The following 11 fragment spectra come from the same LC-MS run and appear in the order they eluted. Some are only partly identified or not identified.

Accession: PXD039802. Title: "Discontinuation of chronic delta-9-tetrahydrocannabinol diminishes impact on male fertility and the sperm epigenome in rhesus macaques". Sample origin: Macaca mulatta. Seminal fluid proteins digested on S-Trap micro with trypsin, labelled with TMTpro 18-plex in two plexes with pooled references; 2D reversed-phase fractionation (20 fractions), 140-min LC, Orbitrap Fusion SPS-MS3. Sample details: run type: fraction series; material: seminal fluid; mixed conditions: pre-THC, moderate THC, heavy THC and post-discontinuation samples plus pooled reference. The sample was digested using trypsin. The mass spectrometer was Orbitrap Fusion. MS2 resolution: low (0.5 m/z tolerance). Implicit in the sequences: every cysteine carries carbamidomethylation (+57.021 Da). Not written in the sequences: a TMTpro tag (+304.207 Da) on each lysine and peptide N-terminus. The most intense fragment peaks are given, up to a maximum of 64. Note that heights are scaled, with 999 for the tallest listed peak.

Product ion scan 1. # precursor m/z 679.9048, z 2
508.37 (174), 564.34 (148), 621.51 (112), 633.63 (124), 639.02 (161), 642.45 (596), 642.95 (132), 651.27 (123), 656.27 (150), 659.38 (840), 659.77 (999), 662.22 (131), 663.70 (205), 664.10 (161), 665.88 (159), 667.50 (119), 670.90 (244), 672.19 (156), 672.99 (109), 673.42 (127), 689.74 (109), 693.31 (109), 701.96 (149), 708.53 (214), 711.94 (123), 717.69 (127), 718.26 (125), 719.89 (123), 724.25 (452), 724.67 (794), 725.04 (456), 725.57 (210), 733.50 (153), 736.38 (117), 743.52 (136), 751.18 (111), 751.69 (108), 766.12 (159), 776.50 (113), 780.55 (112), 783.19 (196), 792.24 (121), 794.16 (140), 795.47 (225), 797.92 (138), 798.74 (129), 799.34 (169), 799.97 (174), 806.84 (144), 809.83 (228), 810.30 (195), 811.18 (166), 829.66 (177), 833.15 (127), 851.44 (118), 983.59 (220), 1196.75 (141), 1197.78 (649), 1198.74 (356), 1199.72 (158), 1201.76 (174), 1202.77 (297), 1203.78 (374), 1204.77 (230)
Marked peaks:
642.45: b7 2+
670.90: p-H2O 2+
795.47: y5
983.59: y7
708.53: y4
508.37: y2
564.34: b3
651.27: b4
851.44: b6
621.51: y3
Matches:
1. AGMSSLKG (0.85)
Elemental formula: C46[13C]14H105N11[15N]4O17S | Calculated mass: 1357.7885 Da | Mass error: +4.8 ppm | Explained intensity: 16%

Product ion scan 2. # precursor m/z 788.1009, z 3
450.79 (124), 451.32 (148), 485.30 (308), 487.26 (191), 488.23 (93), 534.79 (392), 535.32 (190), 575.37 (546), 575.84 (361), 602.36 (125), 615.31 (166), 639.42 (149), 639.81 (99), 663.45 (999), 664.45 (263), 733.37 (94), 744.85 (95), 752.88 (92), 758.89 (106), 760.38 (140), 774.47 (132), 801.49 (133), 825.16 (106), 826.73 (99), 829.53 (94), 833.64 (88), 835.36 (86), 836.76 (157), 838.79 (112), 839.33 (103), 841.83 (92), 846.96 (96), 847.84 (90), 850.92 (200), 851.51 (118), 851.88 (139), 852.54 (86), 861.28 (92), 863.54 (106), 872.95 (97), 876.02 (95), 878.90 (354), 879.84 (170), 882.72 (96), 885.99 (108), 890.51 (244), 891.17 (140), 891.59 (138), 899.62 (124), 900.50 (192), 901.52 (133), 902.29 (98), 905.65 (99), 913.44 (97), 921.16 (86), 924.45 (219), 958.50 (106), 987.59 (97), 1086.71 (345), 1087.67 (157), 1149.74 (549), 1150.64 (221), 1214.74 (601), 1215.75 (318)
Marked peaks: -
Matches: no confident match

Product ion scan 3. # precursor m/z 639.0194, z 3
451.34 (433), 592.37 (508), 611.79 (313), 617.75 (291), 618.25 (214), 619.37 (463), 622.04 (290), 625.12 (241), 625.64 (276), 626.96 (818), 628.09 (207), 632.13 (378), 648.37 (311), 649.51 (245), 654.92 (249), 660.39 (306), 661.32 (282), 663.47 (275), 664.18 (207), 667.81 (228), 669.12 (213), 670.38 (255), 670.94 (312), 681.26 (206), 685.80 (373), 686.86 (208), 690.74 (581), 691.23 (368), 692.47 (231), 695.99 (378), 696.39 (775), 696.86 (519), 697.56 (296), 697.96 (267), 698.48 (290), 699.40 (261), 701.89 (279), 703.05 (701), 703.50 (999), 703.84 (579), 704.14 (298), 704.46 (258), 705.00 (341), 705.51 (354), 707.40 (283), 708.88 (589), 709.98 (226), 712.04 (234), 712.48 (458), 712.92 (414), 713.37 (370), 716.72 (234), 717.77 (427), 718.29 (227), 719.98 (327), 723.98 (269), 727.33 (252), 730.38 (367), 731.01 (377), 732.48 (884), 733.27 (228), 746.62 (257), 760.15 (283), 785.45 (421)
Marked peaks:
732.48: b4
592.37: y10 2+
619.37: b3
785.45: y6
712.92: y12 2+
648.37: y5
Matches:
1. SVQLPTTVHNIMDR (0.90)
Elemental formula: C76[13C]7H140N22[15N]2O25S | Calculated mass: 1914.0318 Da | Mass error: +2.4 ppm | Explained intensity: 13%

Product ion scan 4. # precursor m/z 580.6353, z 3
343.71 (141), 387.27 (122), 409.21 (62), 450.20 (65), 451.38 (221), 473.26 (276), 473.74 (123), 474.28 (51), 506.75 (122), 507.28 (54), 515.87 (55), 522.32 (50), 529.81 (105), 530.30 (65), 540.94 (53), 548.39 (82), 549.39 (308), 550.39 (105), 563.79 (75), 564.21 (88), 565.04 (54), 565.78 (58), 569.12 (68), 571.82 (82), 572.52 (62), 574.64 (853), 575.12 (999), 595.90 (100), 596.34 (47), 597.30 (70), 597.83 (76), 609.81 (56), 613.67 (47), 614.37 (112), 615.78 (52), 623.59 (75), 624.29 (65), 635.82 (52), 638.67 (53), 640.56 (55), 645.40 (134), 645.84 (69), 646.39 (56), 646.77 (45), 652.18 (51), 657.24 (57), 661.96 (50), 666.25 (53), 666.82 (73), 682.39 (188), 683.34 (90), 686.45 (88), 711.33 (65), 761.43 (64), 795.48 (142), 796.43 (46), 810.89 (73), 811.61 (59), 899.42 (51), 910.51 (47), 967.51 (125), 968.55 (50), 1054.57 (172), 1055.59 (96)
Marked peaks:
575.12: p-H2O 3+
549.39: b2
473.26: b6 2+
682.39: y5
1054.57: y9
795.48: y6
343.71: b3 2+
967.51: y8
387.27: b4 2+
529.81: b7 2+
550.39: b2 13C
1055.59: y9 13C
683.34: y5 13C
686.45: b3
409.21: y3
609.81: b8 2+
522.32: y4
968.55: y8 13C
661.96: y11 2+
596.34: y10 2+
910.51: y7
796.43: y6 13C
Matches:
1. LMHSGDLCLSFR (0.99)
Elemental formula: C69[13C]7H123N19[15N]2O21S2 | Calculated mass: 1738.8819 Da | Mass error: +1.2 ppm | Explained intensity: 47%

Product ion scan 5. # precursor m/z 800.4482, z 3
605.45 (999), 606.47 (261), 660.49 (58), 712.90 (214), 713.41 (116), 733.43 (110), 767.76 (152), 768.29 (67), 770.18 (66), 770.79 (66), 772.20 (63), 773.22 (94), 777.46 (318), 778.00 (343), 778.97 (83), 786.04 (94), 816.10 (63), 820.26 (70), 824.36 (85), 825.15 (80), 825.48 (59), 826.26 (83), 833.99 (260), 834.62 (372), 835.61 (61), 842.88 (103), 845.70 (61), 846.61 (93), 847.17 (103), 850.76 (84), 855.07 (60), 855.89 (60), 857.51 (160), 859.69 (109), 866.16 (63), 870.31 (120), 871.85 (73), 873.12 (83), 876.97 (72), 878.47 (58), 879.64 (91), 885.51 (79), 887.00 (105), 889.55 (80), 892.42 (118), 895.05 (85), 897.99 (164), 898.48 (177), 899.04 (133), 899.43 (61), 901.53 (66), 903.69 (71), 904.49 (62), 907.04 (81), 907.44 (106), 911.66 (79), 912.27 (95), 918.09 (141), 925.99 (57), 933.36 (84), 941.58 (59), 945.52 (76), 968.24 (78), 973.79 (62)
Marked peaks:
605.45: y3
777.46: b10 2+
606.47: y3 13C
833.99: b11 2+
712.90: b9 2+
897.99: b12 2+
733.43: y4
846.61: y5
Matches:
1. LQTQQMYNLELQPGK (0.90)
Elemental formula: C94[13C]14H177N23[15N]4O31S | Calculated mass: 2398.3176 Da | Mass error: +2.2 ppm | Explained intensity: 31%

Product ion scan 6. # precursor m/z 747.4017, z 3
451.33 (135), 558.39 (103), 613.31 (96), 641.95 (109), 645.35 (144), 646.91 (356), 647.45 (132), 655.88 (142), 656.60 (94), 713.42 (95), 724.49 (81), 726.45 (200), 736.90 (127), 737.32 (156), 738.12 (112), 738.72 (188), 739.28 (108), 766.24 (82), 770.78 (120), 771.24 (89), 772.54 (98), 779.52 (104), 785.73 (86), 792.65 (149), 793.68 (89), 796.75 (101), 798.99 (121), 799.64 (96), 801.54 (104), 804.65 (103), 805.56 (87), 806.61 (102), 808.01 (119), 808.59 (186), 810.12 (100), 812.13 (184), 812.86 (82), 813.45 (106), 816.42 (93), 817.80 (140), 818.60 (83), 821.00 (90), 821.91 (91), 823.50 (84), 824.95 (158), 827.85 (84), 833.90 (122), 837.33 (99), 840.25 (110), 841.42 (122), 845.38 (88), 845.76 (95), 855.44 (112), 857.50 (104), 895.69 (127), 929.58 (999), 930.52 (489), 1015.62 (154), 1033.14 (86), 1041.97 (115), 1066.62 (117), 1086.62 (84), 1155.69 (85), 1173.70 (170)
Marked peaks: -
Matches: unidentified

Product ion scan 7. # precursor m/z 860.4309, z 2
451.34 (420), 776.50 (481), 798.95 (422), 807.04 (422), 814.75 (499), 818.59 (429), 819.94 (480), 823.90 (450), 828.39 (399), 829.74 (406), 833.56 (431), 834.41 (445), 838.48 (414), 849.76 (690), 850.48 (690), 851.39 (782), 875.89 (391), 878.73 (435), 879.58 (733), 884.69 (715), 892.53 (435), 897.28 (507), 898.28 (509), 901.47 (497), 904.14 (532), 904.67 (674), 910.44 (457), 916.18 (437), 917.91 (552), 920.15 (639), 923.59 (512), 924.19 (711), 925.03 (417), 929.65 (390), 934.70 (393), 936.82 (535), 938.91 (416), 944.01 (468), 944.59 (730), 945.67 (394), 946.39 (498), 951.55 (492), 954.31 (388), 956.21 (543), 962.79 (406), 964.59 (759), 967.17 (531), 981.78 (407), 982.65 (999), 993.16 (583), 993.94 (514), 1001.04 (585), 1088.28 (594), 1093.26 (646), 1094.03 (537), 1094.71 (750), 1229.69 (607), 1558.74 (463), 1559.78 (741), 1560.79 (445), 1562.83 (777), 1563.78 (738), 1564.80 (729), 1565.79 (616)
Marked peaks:
851.39: p-H2O 2+
944.59: y7
1229.69: y10
923.59: b6
776.50: b5
945.67: y7 13C
Matches:
1. GETALFMCSPFR (0.90)
Elemental formula: C70[13C]7H119N17[15N]2O21S2 | Calculated mass: 1718.8445 Da | Mass error: +1.6 ppm | Explained intensity: 10%

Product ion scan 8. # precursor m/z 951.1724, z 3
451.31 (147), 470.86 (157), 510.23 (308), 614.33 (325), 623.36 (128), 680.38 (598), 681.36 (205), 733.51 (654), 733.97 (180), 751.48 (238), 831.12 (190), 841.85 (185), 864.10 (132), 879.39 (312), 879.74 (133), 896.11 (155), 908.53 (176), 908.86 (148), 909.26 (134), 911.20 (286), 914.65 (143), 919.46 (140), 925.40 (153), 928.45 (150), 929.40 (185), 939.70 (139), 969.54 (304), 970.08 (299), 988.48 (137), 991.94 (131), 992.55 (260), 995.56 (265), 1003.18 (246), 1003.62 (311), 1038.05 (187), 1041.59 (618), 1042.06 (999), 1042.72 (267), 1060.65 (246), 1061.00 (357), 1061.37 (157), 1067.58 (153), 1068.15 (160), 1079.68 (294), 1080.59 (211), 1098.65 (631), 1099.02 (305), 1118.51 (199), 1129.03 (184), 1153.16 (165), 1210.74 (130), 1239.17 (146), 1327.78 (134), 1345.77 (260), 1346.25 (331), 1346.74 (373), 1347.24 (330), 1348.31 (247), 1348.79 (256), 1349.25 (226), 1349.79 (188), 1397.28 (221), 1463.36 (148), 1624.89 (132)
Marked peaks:
733.51: b4
614.33: y8 2+
1079.68: b7
1080.59: b7 13C
470.86: y5 2+
451.31: y1
1624.89: b12
1210.74: y8-NH3
Matches:
1. ALMLCEGLFVADATDFEGRK (0.90)
Elemental formula: C114[13C]14H205N27[15N]4O37S2 | Calculated mass: 2850.4905 Da | Mass error: +1.7 ppm | Explained intensity: 13%

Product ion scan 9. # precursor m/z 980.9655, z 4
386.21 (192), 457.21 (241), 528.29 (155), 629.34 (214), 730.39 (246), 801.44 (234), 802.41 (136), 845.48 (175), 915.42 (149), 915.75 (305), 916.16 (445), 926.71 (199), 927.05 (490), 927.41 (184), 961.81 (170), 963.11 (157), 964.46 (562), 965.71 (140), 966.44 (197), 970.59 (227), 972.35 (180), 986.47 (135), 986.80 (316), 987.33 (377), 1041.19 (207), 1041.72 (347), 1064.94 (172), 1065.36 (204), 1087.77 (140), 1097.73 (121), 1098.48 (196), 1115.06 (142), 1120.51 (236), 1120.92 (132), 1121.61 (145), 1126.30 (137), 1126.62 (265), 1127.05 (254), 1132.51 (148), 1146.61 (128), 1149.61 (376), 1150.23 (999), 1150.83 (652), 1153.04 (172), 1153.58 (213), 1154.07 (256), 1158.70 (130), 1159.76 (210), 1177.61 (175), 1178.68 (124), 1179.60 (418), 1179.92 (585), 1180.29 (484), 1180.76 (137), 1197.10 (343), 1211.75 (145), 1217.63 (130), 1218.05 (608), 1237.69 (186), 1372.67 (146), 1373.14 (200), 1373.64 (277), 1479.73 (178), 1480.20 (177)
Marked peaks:
964.46: y9
730.39: y7
457.21: y4
801.44: y8
629.34: y6
386.21: y3
1237.69: y23 2+
845.48: b4
1177.61: y11
1153.04: b17 2+
528.29: y5
1372.67: b21 2+
802.41: y8 13C
1158.70: b7
1178.68: y11 13C
Matches:
1. MVFYIEACESGSMMNHLPDNINVYATTAANPR (0.90)
Elemental formula: C163[13C]7H263N43[15N]2O53S4 | Calculated mass: 3919.8326 Da | Mass error: +0.1 ppm | Explained intensity: 19%

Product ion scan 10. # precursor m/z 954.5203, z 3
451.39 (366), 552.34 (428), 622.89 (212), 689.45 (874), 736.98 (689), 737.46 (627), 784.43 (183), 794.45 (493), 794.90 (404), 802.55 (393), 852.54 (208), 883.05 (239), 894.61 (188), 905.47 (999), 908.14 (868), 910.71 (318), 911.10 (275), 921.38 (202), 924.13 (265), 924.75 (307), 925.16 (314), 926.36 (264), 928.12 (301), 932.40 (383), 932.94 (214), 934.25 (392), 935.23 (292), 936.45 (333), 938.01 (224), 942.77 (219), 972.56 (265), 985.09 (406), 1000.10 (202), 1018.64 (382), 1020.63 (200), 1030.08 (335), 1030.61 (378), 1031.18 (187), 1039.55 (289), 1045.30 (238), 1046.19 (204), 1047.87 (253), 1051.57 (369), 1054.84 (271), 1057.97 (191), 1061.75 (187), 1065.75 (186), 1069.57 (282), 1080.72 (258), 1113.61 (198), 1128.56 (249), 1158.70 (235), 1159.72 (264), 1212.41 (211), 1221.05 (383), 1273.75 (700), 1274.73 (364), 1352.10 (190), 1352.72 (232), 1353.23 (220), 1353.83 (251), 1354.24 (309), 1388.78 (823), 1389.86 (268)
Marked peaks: -
Matches: not identified

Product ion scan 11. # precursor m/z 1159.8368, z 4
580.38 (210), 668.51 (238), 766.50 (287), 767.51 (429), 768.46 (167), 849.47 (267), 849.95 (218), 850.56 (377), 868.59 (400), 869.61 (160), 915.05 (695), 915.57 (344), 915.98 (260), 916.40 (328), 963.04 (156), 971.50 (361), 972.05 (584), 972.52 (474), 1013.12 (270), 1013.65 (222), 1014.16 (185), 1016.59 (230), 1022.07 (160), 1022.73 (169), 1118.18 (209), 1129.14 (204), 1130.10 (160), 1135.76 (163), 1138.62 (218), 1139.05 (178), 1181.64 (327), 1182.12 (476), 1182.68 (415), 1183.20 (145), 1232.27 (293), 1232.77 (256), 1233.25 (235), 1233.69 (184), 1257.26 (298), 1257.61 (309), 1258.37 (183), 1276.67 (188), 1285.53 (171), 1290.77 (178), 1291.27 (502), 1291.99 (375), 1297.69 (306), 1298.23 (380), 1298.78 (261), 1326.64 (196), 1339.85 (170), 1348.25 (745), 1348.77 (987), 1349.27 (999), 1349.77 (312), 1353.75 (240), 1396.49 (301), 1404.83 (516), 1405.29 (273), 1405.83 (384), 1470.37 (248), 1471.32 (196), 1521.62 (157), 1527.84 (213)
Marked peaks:
1348.25: y20 2+
915.05: b14 2+
1404.83: y21 2+
1291.27: b32 3+
1182.12: y17 2+
767.51: b4
868.59: b5
850.56: b5-H2O
971.50: b15 2+
1297.69: y19 2+
1257.26: y30 3+
1232.27: y18 2+
766.50: y3
849.47: b13 2+
1470.37: y22 2+
668.51: b3
580.38: y2
1326.64: b10
1290.77: y31 3+
768.46: b4 13C
869.61: b5 13C
1022.07: b16 2+
Matches:
1. HLIVTPSGCGEQNMITMTPTVIAVHYLDETEQWEK (0.90)
Elemental formula: C192[13C]14H325N47[15N]4O63S3 | Calculated mass: 4635.3309 Da | Mass error: -2.8 ppm | Explained intensity: 38%